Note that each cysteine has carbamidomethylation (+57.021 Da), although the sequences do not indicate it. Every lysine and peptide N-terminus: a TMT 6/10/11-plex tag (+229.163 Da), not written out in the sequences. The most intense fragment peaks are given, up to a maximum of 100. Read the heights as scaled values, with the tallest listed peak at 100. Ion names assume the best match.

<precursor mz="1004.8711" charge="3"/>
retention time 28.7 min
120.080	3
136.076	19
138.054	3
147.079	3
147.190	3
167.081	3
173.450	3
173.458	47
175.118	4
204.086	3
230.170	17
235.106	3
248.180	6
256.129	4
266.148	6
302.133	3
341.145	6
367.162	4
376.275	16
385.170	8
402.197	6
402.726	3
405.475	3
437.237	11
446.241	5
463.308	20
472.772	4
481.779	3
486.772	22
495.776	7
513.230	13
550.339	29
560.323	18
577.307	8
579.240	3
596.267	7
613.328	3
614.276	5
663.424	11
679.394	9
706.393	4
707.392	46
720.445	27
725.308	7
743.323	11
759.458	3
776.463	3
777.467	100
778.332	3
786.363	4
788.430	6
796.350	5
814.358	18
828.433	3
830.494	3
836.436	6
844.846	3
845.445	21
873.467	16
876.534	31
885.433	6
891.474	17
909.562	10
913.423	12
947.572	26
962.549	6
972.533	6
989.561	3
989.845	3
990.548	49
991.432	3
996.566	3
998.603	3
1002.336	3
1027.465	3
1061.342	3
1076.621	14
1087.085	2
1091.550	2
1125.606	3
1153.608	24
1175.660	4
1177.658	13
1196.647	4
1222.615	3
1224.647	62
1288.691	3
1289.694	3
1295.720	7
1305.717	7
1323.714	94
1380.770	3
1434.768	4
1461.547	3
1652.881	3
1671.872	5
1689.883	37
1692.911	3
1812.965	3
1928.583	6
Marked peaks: Imm-F 120.08, Imm-Y 136.08, tag ion 230.17, int YA 235.11, int PGT 256.13, int TEA 302.13, y_1 376.28, int PGTE 385.17, y_2 463.31, int PGTEQ 513.23, y_3 550.34, b_3 560.32, int PGTEQT 614.28, y_4 663.42, a_4 679.39, b_4 707.39, y_5 720.45, y_6-18 759.46, y_6 777.47, y_15-18^2+ 836.44, y_15^2+ 845.45, b_6-18 873.47, y_7 876.53, b_6 891.47, y_8 947.57, a_7 962.55, b_7-18 972.53, b_7 990.55, y_9 1076.62, a_8 1125.61, b_8 1153.61, y_10 1177.66, a_9 1196.65, b_9 1224.65, y_11-17 1288.69, y_11-17 M+1 1289.69, a_10 1295.72, y_11 1305.72, b_10 1323.71, y_12 1434.77, y_15-18 1671.87, y_15 1689.88
ID: TTQFPSVYAVPGTEQTEAVGGLSSK (very high)
PTMs: only the fixed ones; Intensity explained: 72%; Bond coverage: 19 of 24; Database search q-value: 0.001; Source protein: Calcium-binding tyrosine phosphorylation-regulated protein (CABYR, O75952); Organism: Homo sapiens; Measured neutral mass: 3011.591 Da

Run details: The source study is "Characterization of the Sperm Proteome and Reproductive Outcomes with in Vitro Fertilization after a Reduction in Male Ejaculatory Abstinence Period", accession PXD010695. Sample source (organism): Homo sapiens. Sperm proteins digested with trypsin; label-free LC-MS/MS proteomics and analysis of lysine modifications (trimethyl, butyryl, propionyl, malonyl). Experimental condition: material: sperm from semen; clinical group: normal. Enzymatic digestion was performed using trypsin. The instrument in this experiment was Orbitrap Fusion; ions were fragmented by HCD.